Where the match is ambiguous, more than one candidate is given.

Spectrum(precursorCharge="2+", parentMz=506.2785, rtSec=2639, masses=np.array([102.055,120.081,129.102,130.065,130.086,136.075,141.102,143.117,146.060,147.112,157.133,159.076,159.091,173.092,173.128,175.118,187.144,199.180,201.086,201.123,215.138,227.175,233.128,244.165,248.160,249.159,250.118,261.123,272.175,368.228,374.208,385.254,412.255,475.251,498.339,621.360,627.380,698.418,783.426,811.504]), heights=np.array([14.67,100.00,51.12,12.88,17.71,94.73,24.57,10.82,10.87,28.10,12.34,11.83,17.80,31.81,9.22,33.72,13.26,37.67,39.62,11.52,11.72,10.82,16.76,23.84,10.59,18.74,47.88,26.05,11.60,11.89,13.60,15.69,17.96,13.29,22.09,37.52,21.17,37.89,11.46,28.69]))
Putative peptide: NYIPYLTK (90%)
Modifications: none
Chemical formula: C49H74N10O13
Calculated monoisotopic mass: 1010.5437 Da
Share of listed intensity explained: 30%
Observed mass: 1010.542 Da
Stretches of unproven order: N1-I3, P4-L6
Fragment matches:
- immonium Y, 136.075
- y1-H2O, 129.102
- a2, 250.118
- y5, 621.360
- y1, 147.112
- y1-NH3, 130.086
- int YIP, 374.208
- y2, 248.160

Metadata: Species in the dataset: Mycobacterium tuberculosis and Homo sapiens. Experimental condition: extract: FASP tryptic digest. Cleaved with trypsin. Data were collected with HCD fragmentation on Q Exactive.